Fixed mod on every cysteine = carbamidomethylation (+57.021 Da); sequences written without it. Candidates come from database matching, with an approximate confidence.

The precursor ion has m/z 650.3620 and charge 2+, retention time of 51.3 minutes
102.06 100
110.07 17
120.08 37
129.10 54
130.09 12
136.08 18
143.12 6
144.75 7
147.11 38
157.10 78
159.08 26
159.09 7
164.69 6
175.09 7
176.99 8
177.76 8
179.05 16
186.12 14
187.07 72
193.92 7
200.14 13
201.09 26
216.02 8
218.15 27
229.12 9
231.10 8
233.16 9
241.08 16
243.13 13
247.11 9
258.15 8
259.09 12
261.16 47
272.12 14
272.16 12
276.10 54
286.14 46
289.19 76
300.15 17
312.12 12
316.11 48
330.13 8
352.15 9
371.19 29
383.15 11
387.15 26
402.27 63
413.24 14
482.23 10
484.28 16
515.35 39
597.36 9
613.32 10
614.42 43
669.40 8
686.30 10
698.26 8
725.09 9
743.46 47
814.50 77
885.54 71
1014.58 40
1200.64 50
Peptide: VGEEAAEVIIAAK (99%)
Molecular formula: C57H98N14O20
Intensity explained: 76%
Bonds covered: 12 of 12
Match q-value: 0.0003
Neutral mass: 1298.709 Da
Matched peaks:
102.06,immonium E
157.10,b2
814.50,y8
289.19,y3
187.07,internal-GE
885.54,y9
402.27,y4
129.10,a2
1200.64,y12
316.11,internal-GEE
743.46,y7
286.14,b3
614.42,y6
1014.58,y10
515.35,y5
147.11,y1
371.19,internal-AAEV
218.15,y2
159.08,internal-GE-CO
201.09,internal-EA
387.15,internal-GEEA
300.15,internal-AEV
241.08,internal-EE-H2O
413.24,internal-AEVI
272.12,internal-EAA
200.14,y2-H2O
259.09,internal-EE
272.16,y3-NH3
130.09,y1-NH3
312.12,internal-EEA-H2O
686.30,b7
229.12,internal-EV
330.13,internal-EEA
258.15,a3
231.10,internal-EE-CO

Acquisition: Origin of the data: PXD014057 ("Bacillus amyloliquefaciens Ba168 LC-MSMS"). The sample is from Bacillus amyloliquefaciens. Recorded for this sample: strain: Ba168 (CGMCC 6462); material: culture supernatant proteins; medium: inorganic nitrogen medium (glucose, ammonium sulfate); time: 72 h; extract: ammonium sulfate precipitate, tryptic digest. Protease used: trypsin. The mass spectrometer was Q Exactive.